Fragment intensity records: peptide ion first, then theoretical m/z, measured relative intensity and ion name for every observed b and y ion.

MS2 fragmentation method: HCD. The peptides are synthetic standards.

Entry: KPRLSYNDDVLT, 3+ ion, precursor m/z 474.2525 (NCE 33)
120.066: 44 <y1>
233.150: 8 <y2>
373.221: 1 <b6++>
430.243: 4 <b7++>
487.756: 12 <b8++>
545.270: 100 <b9++>
582.372: 2 <b5>
594.804: 21 <b10++>
651.346: 1 <b11++>
745.436: 2 <b6>
859.478: 2 <b7>
974.505: 2 <b8>
1089.532: 21 <b9>
1188.601: 3 <b10>

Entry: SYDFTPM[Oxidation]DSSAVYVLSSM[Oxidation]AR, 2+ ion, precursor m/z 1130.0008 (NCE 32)
175.119: 28 <y1>
251.103: 28 <b2>
366.130: 100 <b3>
480.223: 16 <y4>
567.255: 50 <y5>
614.246: 30 <b5>
680.340: 59 <y6>
779.408: 32 <y7>
823.382: 76 <y15++>
942.471: 78 <y8>
1041.540: 45 <y9>
1112.577: 33 <y10>
1199.609: 26 <y11>
1286.641: 39 <y12>
1401.668: 18 <y13>
1548.703: 15 <y14>
1645.756: 46 <y15>

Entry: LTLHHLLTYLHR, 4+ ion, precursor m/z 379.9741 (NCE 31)
156.593: 11 <y2++>
175.119: 58 <y1>
213.135: 8 <y3++>
215.139: 15 <b2>
294.666: 12 <y4++>
301.674: 10 <b5++>
312.178: 66 <y2>
345.190: 7 <y5++>
358.216: 7 <b6++>
397.224: 4 <y9+++>
401.732: 1 <y6++>
425.262: 78 <y3>
458.274: 1 <y7++>
465.282: 8 <b4>
526.804: 27 <y8++>
588.325: 70 <y4>
595.333: 15 <y9++>
602.341: 34 <b5>
689.373: 100 <y5>
715.425: 11 <b6>
802.457: 42 <y6>
915.541: 34 <y7>
1052.600: 7 <y8>

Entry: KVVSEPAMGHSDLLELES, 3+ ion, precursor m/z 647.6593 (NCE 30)
106.050: 13 <y1>
228.171: 4 <b2>
235.092: 8 <y2>
327.239: 5 <b3>
348.177: 3 <y3>
518.766: 2 <b10++>
543.314: 10 <b5>
562.282: 2 <b11++>
619.795: 24 <b12++>
676.337: 48 <b13++>
711.404: 2 <b7>
732.879: 42 <b14++>
797.401: 100 <b15++>
842.444: 3 <b8>
853.943: 23 <b16++>
918.464: 3 <b17++>
1036.524: 2 <b10>
1238.583: 2 <b12>

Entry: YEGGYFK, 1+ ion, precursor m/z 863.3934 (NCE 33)
147.113: 30 <y1>
293.113: 38 <b2>
294.181: 100 <y2>
350.135: 12 <b3>
407.156: 51 <b4>
457.245: 29 <y3>
514.266: 21 <y4>
570.219: 16 <b5>
571.287: 81 <y5>
700.330: 24 <y6>
717.288: 3 <b6>

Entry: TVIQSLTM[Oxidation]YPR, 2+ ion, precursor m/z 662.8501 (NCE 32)
175.119: 3 <y1>
201.123: 82 <b2>
272.172: 18 <y2>
314.207: 12 <b3>
342.163: 2 <y5++>
435.235: 13 <y3>
442.266: 3 <b4>
506.250: 3 <y8++>
529.298: 2 <b5>
562.792: 3 <y9++>
582.270: 12 <y4>
683.318: 35 <y5>
796.402: 22 <y6>
883.434: 100 <y7>
1011.493: 51 <y8>
1124.577: 29 <y9>

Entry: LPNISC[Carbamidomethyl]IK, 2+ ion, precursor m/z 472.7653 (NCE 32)
147.113: 8 <y1>
211.144: 6 <b2>
260.197: 4 <y2>
325.187: 8 <b3>
416.223: 100 <y7++>
420.228: 7 <y3>
507.260: 31 <y4>
620.344: 27 <y5>
685.334: 3 <b6>
734.387: 58 <y6>
831.439: 27 <y7>

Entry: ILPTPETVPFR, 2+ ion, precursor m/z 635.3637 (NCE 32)
175.119: 27 <y1>
227.175: 35 <b2>
419.240: 100 <y3>
423.229: 58 <y7++>
473.753: 4 <y8++>
518.309: 35 <y4>
522.280: 15 <y9++>
578.822: 4 <y10++>
619.356: 73 <y5>
748.399: 92 <y6>
845.452: 77 <y7>
946.499: 8 <y8>
1043.552: 58 <y9>